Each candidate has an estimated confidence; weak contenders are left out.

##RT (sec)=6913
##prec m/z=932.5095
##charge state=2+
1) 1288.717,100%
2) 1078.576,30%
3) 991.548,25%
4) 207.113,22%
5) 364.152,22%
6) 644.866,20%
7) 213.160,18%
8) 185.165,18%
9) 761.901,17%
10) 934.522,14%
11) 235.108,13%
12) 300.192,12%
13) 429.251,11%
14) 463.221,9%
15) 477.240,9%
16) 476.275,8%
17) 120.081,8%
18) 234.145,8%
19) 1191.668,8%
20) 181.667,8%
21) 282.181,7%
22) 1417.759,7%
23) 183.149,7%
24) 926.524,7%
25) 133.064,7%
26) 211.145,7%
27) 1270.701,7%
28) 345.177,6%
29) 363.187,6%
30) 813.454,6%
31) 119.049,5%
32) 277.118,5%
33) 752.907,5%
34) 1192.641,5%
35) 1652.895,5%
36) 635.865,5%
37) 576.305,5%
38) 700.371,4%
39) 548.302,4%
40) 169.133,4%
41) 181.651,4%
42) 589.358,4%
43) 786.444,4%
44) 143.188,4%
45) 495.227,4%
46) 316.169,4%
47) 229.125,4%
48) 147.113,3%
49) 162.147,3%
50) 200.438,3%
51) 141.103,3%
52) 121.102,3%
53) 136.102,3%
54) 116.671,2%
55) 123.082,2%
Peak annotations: 147.113 y1 +K | 234.145 y2 +S | 363.187 y3 +E | 476.275 y4 +L | 589.358 y5 +I | 934.522 y8 +PFT | 991.548 y9 +G | 1078.576 y10 +S | 1191.668 y11 +L | 1288.717 y12 +P | 644.866 y12++ | 1417.759 y13 +E | 213.160 b2 +IV | 300.192 b3 +S | 576.305 b5 +FE | 786.444 b7 +PL | 345.177 y3-H2O | 1270.701 y12-H2O | 635.865 y12-H2O++ | 700.371 y13-H2O++ | 282.181 b3-H2O | 429.251 b4-H2O | 185.165 a2 | 183.149 int. PL-CO | 207.113 int. SF-CO | 211.145 int. PL | 235.108 int. SF | 277.118 int. FE | 364.152 int. SFE | 463.221 int. VSFE | 120.081 immonium F
Sequence: IVSFEPLSGPFTILESK 99%
Mods: none
Chemical formula: C88H138N18O26
Calculated monoisotopic mass: 1863.0030 Da
Mass error: +0.8 ppm
Share of listed intensity explained: 78%
Cleavages seen: 13 of 16
From protein: Conserved protein (Rv2956, I6Y242)
Position in protein: 66-82
Observed mass: 1863.004 Da
Residues the ladder does not order: I1-V2, P10-T12

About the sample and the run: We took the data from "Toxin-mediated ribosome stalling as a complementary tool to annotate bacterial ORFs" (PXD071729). The sample is from Mycobacterium tuberculosis H37Rv. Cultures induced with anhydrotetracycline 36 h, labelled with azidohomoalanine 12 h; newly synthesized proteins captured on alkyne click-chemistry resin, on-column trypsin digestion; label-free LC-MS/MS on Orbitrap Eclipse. Proteins were proteolysed with trypsin. The experiment used Orbitrap Eclipse as its mass spectrometer.